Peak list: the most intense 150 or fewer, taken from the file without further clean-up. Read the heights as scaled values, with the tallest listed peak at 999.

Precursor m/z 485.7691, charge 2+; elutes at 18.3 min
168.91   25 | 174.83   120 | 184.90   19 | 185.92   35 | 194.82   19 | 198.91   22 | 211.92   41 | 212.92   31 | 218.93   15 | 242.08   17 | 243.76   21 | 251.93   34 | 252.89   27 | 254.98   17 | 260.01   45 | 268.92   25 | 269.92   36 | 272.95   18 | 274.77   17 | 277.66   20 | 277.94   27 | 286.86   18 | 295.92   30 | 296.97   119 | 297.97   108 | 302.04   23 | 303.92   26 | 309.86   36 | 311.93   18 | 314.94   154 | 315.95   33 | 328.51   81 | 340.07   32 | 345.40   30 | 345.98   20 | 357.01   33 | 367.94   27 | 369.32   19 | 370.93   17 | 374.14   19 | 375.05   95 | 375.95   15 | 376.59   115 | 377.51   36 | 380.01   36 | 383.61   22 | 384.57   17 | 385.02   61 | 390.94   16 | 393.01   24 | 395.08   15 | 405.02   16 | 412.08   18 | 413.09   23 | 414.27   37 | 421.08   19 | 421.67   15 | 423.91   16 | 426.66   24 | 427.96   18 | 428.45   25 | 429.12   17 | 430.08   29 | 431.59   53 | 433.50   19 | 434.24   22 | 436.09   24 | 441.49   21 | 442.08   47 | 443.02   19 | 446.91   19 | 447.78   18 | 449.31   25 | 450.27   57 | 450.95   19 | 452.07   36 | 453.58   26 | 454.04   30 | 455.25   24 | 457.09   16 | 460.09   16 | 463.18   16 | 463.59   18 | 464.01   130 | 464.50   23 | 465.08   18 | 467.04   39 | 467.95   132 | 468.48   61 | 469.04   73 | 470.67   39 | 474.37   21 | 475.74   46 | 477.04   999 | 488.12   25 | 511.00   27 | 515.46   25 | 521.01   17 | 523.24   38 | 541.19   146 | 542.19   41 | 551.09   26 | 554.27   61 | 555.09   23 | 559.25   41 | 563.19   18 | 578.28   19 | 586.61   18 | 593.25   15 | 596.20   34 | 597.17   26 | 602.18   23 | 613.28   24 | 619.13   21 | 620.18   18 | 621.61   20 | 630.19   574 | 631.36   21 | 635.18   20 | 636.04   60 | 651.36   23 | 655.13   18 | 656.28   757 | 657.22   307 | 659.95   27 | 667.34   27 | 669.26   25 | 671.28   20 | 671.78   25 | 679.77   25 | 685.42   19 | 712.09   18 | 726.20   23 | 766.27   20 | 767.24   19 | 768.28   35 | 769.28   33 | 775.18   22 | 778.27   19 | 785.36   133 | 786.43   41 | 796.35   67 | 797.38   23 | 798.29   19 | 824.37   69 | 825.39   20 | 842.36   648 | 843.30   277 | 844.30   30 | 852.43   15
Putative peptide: KGEPALAER
Probability correct: 99%
Alternative assignments: none
Precursor error: -0.7 ppm
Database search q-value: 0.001
Residues whose order the peaks leave open: A5-L6
Explained peaks:
mz,ion
477.04,prec-H2O 2+
656.28,y6
842.36,y8
657.22,y6 13C
843.30,y8 13C
314.94,b3
541.19,y5-H2O
785.36,y7
296.97,b3-H2O
375.05,y3
328.51,y6 2+
824.37,y8-H2O
796.35,b8
786.43,y7 13C
559.25,y5
596.20,b6
667.34,b7
797.38,b8 13C
375.95,y3 13C

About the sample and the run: Taxonomy: Rhizobium cf. leguminosarum. enzyme=trypsin. Instrument and fragmentation method: LTQ Orbitrap Elite, CID. The fragment scans are low resolution (about ±0.5 m/z).